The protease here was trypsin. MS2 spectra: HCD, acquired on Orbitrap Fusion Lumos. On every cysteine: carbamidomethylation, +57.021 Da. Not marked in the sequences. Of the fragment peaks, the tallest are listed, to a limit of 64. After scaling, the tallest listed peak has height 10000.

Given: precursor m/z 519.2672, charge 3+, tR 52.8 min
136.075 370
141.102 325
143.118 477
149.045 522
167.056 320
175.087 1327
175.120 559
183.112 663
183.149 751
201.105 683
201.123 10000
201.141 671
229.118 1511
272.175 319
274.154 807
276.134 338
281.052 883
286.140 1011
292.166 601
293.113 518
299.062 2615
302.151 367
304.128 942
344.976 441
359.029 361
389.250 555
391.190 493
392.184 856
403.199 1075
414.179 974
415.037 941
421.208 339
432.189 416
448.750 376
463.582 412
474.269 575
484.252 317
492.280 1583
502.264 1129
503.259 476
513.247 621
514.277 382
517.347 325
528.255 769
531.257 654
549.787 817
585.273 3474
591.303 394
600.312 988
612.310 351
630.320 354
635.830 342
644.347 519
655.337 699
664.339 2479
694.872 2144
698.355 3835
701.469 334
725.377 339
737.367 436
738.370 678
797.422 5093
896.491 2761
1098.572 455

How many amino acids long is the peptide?
Residues: 14.

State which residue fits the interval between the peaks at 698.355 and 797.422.
The separation is 99.067, consistent with valine (V) at residue mass 99.068.

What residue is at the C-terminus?
The residue is arginine (R).

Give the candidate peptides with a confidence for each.
DLGATW[+15.9949]VVLGHSER
P(correct): 0.90

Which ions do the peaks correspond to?
- a2, 201.12
- y7, 797.42
- y6, 698.36
- y5, 585.27
- y8, 896.49
- y12^2, 664.34
- b2, 229.12
- TW[+15.9949]VV internal, 502.26
- TW[+15.9949]V internal, 403.20
- b3, 286.14
- y10^2, 600.31
- TW[+15.9949] internal, 304.13
- y9^2, 549.79
- W[+15.9949]V-CO internal, 274.15
- y4, 528.26
- y12-H2O^2, 655.34
- y1, 175.12
- y3, 391.19
- y9, 1098.57
- GATW[+15.9949] internal, 432.19
- y10-H2O^2, 591.30
- y8^2, 448.75
- W[+15.9949]V internal, 302.15
- y11^2, 635.83
- TW[+15.9949]-CO internal, 276.13

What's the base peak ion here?
For m/z 201.123, the assignment is a2: the first 2 residues (DL), charge 1+, minus CO.

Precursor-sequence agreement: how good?
Taking 519.2670 as the calculated m/z, the error equals +0.5 ppm.

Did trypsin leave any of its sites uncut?
None were missed.